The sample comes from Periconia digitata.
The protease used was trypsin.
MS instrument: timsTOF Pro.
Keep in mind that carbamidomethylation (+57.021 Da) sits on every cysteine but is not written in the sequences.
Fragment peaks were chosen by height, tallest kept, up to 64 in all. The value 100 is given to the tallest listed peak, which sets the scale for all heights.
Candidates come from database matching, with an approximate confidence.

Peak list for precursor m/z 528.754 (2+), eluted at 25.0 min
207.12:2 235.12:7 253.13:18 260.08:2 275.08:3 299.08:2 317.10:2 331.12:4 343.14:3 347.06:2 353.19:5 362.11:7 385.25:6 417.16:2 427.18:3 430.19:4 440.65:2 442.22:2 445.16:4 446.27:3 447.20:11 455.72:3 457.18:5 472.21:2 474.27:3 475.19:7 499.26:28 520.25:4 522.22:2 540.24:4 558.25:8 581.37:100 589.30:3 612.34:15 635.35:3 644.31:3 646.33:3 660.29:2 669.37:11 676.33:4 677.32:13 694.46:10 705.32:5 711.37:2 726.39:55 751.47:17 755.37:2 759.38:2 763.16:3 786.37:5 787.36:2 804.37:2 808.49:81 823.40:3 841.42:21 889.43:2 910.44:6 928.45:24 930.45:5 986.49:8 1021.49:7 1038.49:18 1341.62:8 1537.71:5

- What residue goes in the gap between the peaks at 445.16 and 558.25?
  The residue matching the gap of 113.09 is leucine or isoleucine (L/I), residue mass 113.08.

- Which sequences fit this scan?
  GASDGGLFVPH [99%]

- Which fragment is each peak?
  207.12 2 unassigned
235.12 7 y2-H2O
253.13 18 y2
260.08 2 unassigned
275.08 3 unassigned
299.08 2 unassigned
317.10 2 unassigned
331.12 4 b4
343.14 3 unassigned
347.06 2 unassigned
353.19 5 unassigned
362.11 7 unassigned
385.25 6 unassigned
417.16 2 unassigned
427.18 3 unassigned
430.19 4 unassigned
440.65 2 unassigned
442.22 2 unassigned
445.16 4 b6
446.27 3 unassigned
447.20 11 unassigned
455.72 3 y9-H2O 2+
457.18 5 unassigned
472.21 2 unassigned
474.27 3 unassigned
475.19 7 unassigned
499.26 28 y4
520.25 4 precursor-NH3 2+
522.22 2 unassigned
540.24 4 b7-H2O
558.25 8 b7
581.37 100 unassigned
589.30 3 unassigned
612.34 15 y5
635.35 3 unassigned
644.31 3 unassigned
646.33 3 unassigned
660.29 2 unassigned
669.37 11 y6
676.33 4 unassigned
677.32 13 a8
694.46 10 unassigned
705.32 5 b8
711.37 2 unassigned
726.39 55 y7
751.47 17 unassigned
755.37 2 unassigned
759.38 2 unassigned
763.16 3 unassigned
786.37 5 b9-H2O
787.36 2 unassigned
804.37 2 b9
808.49 81 unassigned
823.40 3 y8-H2O
841.42 21 y8
889.43 2 unassigned
910.44 6 y9-H2O
928.45 24 y9
930.45 5 unassigned
986.49 8 unassigned
1021.49 7 unassigned
1038.49 18 unassigned
1341.62 8 unassigned
1537.71 5 unassigned